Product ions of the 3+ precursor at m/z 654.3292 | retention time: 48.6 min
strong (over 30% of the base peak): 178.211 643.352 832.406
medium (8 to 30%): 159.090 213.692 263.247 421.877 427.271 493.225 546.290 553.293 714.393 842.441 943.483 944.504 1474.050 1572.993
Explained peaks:
y3	546.290
y4	643.352
y5	714.393
y6	842.441
y7	943.483
b8	832.406
W immonium	159.090
Peptide matches:
  KDSSSVVEWTQAPK[+114.0429]ER (prob. 90%)
Modified residues: a diglycine remnant of ubiquitin on K14
Molecular formula: C83H133N25O30
Precursor error: +0.4 ppm
Intensity explained: 45%
Bonds covered: 6 of 15
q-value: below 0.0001
Protein: TBC1 domain family member 15 (TBC1D15, Q8TC07)
Neutral mass: 1959.966 Da
Residues whose order the peaks leave open: K1-E8, K14-R16

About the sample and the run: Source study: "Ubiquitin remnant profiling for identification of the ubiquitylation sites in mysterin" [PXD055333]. The material is from Homo sapiens. Conditions of this sample: strain: HEK293T; material: cells; genotype: mysterin RING finger mutant (H4014N) overexpression; extract: K-ε-GG ubiquitin remnant peptide enrichment. The sample was digested using trypsin. MS2 spectra: HCD, acquired on Orbitrap Fusion Lumos.